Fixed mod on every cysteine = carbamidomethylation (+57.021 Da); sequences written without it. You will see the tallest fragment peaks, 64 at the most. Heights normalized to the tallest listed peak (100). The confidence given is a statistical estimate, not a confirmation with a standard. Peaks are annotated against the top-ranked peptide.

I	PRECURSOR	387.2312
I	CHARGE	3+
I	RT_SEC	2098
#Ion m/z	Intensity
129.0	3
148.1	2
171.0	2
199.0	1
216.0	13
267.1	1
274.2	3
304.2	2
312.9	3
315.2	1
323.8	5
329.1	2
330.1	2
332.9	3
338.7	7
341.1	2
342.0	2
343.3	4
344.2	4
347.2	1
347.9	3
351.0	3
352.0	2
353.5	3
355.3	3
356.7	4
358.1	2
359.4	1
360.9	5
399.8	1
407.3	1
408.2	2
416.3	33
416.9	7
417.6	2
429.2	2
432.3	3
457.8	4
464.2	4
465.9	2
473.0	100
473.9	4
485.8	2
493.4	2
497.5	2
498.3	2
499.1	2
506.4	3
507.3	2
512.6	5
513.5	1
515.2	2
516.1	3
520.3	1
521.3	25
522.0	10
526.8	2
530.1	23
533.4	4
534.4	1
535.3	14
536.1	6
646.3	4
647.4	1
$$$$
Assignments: {"304.2": "y2", "432.3": "y3", "533.4": "y4", "646.3": "y5", "323.8": "y5(2+)", "416.3": "y7(2+)", "473.0": "y8(2+)", "530.1": "y9(2+)", "216.0": "b2", "329.1": "b3", "534.4": "y4 iso1", "647.4": "y5 iso1"}
Putative peptide: TNLGKLTKRE
Est. probability: 0.99
Other candidates: nothing close
Mods: none
Chemical formula: C49H90N16O16
Bond coverage: 7 of 9
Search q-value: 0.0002

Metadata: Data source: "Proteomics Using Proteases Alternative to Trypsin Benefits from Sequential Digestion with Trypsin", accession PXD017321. This sample is of Schizosaccharomyces pombe OY26 origin. Conditions of this sample: strain: oy26; material: whole cell lysate; extract: in-gel digest with GluC. Digestion protease: Glu-C. Instrument: LTQ Orbitrap Elite; fragmentation: CID. Fragment tolerance: 0.5 m/z.